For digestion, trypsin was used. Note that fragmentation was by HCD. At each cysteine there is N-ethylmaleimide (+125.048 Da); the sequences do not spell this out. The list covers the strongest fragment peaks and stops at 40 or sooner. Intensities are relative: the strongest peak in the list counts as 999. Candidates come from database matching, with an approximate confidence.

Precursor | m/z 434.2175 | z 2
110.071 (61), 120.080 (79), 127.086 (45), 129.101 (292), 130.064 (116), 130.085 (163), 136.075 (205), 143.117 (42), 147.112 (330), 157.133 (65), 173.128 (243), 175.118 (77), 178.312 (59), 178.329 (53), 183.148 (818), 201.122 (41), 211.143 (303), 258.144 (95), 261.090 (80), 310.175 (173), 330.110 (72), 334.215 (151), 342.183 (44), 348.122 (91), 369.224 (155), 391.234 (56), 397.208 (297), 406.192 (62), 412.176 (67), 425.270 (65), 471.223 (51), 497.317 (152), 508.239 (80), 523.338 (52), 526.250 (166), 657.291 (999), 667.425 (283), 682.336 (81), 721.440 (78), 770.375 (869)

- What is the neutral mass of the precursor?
  Neutral mass = 2 × (m/z − 1.00728) = 866.420 Da.

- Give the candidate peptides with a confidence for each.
  PLMESYK
Probability correct: 99%

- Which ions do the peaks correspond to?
  129.101 [y1-H2O] | 130.085 [y1-NH3] | 136.075 [imm(Y)] | 147.112 [y1] | 183.148 [a2] | 211.143 [b2] | 261.090 [internal-ME] | 310.175 [y2] | 330.110 [internal-MES-H2O] | 342.183 [b3] | 348.122 [internal-MES] | 397.208 [y3] | 471.223 [b4] | 508.239 [y4-H2O] | 526.250 [y4] | 657.291 [y5] | 770.375 [y6]

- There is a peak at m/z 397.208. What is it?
  m/z: 397.208 | Ion: y3 | Description: the last 3 residues (SYK), charge 1+

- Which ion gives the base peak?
  You are looking at y5 at m/z 657.291, which corresponds to the last 5 residues (MESYK), charge 1+.